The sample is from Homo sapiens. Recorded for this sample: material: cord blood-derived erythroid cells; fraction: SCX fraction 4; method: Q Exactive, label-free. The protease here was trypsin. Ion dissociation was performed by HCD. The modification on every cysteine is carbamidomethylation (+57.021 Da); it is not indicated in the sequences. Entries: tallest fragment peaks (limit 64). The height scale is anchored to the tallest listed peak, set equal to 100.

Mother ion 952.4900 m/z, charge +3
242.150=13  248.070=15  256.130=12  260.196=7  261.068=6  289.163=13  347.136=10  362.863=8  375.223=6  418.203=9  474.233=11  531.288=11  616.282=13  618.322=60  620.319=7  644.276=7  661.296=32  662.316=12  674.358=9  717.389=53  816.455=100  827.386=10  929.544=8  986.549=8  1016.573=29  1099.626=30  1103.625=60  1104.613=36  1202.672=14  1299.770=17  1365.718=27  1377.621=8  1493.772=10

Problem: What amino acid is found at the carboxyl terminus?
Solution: R (arginine).

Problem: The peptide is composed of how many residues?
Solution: 26 residues in total.

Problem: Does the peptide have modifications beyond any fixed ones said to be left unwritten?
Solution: No reportable modification.

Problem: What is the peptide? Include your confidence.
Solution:
  SCVSNIESTLSALQYVSSIVVSLENR: very high

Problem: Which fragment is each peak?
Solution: [(289.16, "y2"), (418.20, "y3"), (531.29, "y4"), (618.32, "y5"), (717.39, "y6"), (816.46, "y7"), (929.54, "y8"), (1016.57, "y9"), (1202.67, "y11"), (1365.72, "y12"), (1493.77, "y13"), (248.07, "b2"), (347.14, "b3"), (661.30, "b6"), (674.36, "y12-18(2+)"), (644.28, "b6-17"), (242.15, "int LQ")]